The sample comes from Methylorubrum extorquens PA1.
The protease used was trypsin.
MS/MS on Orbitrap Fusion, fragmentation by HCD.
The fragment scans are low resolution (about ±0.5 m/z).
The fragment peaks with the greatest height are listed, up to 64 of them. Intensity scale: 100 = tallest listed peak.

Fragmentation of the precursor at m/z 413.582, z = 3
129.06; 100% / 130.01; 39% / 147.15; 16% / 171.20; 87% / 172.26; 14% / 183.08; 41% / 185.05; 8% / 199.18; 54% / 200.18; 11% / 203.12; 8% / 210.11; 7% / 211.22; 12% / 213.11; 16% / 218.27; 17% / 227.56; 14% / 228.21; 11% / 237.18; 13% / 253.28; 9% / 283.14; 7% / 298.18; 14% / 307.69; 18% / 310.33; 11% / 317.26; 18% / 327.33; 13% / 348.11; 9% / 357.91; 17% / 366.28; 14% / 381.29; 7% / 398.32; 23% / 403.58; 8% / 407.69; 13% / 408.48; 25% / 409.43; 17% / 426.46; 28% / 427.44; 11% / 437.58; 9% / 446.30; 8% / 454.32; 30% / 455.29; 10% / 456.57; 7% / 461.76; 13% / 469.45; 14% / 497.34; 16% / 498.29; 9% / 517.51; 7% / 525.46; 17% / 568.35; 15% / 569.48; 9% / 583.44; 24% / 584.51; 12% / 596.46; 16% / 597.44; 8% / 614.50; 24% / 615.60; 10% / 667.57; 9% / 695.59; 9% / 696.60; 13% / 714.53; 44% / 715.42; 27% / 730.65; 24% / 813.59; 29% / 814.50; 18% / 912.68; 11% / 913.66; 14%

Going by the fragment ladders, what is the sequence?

The 3+ precursor at m/z 413.582 corresponds to a neutral mass of 1237.724 Da.

The y-ion series, read from the C-terminus, with a start of 19.018 (water plus a proton):
y1 147.15: +128.13 = K/Q
y2 218.27: +71.12 = A
y3 317.26: +98.99 = V
y4 454.32: +137.06 = H
y5 583.44: +129.12 = E
y6 714.53: +131.09 = M
y7 813.59: +99.06 = V
y8 912.68: +99.09 = V
Spacing between the final y ion and MH+: 326.05 = tentatively Y + Y

Reading the b ions from the N-terminus, with a proton (1.007) as the start:
b2 228.21: +227.20 = a gap (could be A + R, or K/Q + V, or L/I + N, in either order)
b3 327.33: +99.12 = V
b4 426.46: +99.13 = V
b5 525.46: +99.00 = V

Together the steps give [gap 227.20]VVVMEHVA(K/Q), with each open stretch written as its mass.

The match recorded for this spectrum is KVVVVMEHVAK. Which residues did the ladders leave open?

227.20: KV, 227.163 by calculation
Its calculated mass is 1237.722 Da, and the precursor gives 1237.724.

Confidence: 99%
Assignments:
129.06  y1-H2O
714.53  y6
454.32  y4
813.59  y7
426.46  b4
583.44  y5
814.50  y7 13C
317.26  y3
357.91  y6++
218.27  y2
525.46  b5
147.15  y1
327.33  b3
211.22  b2-NH3
584.51  y5 13C
912.68  y8
228.21  b2
310.33  b3-NH3
427.44  b4 13C
455.29  y4 13C
210.11  b2-H2O
283.14  y5-H2O++